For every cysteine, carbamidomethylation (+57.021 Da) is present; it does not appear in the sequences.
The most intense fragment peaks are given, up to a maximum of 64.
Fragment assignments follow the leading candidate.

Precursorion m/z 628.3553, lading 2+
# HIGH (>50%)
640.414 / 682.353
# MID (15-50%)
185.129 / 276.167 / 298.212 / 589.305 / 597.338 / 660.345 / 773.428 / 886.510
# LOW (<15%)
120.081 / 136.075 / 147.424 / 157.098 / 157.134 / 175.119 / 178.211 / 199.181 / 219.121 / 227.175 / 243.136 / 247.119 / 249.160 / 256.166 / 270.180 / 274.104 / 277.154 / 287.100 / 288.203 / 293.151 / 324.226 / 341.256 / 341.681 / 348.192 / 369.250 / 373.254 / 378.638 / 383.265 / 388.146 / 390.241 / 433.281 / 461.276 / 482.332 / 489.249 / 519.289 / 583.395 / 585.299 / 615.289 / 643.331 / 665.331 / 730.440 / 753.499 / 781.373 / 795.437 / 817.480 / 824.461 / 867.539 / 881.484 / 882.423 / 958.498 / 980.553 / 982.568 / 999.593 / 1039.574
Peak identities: y1 175.12, y2 276.17, y5 585.30, y5^2 293.15, y6 682.35, y6^2 341.68, y7 795.44, y8 958.50, b2 185.13, b3 298.21, b4 461.28, b9 980.55, y6-17 665.33, a2 157.13, a4 433.28, int. LLY 390.24, imm Y 136.08
Top hit: ALLYIPPPDTR
Posterior probability: 99%
Other possibilities: none found
Precursor mass error: -0.9 ppm; Explained intensity: 37%; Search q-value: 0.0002; From protein: Lysosomal-trafficking regulator (LOC113497450, A0A7E5VWT8); Protein positions: 3549-3559; Observed mass: 1254.696 Da; Order not shown by the fragments: A1-L2, P7-D9

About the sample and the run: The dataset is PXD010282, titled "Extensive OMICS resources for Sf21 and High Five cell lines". The study's record names Spodoptera frugiperda and Trichoplusia ni. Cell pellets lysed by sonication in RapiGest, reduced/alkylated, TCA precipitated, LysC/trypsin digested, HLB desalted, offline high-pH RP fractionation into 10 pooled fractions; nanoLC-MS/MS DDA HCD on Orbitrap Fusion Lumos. Proteins were proteolysed with trypsin. Multiply charged fragments may be listed at their singly charged m/z, since the data were charge-deconvoluted.